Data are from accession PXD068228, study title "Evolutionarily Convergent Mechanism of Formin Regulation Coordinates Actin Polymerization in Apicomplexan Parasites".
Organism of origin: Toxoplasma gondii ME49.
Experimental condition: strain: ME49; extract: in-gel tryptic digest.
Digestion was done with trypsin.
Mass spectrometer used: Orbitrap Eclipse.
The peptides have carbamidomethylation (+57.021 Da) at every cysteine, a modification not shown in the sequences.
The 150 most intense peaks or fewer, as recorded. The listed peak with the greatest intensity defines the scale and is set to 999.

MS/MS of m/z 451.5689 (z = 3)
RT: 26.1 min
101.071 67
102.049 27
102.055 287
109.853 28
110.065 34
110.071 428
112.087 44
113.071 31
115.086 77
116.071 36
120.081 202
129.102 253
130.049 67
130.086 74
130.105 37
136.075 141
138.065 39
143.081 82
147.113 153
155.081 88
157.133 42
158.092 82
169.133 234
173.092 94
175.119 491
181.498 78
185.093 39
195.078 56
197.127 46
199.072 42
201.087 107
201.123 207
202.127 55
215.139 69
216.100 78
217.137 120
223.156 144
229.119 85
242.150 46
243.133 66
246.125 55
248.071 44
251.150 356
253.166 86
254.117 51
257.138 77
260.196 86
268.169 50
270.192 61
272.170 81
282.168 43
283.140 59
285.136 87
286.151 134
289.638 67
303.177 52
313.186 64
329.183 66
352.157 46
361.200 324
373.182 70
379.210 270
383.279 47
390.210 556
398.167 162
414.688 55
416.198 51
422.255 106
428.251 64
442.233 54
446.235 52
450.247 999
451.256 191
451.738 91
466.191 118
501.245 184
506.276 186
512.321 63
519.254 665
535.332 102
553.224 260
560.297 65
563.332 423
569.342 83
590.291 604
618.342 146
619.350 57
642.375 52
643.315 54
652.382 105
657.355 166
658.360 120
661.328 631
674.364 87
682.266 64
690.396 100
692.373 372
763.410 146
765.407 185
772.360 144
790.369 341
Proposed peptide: HLQALEAAESQR, almost certain
Elemental formula: C56H93N19O20
Bond coverage: 9 of 11
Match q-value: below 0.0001
Residues whose order the peaks leave open: H1-L2, A4-L5
Fragment matches:
  175.119 y1
  303.177 y2
  390.210 y3
  519.254 y4
  590.291 y5
  661.328 y6
  790.369 y7
  251.150 b2
  379.210 b3
  563.332 b5
  282.168 b5²⁺
  692.373 b6
  763.410 b7
  158.092 y1-NH3
  286.151 y2-NH3
  373.182 y3-NH3
  501.245 y4-H2O
  643.315 y6-H2O
  772.360 y7-H2O
  361.200 b3-H2O
  674.364 b6-H2O
  223.156 a2
  535.332 a5
  115.086 internal-AA-CO
  143.081 internal-AA
  173.092 internal-EA-CO
  201.087 internal-EA
  215.139 internal-LE-CO
  216.100 internal-SQ
  242.150 internal-LQ
  243.133 internal-LE
  313.186 internal-LQA
  442.233 internal-QALE
  101.071 Q immonium
  102.055 E immonium
  110.071 H immonium
  112.087 R-NH3 immonium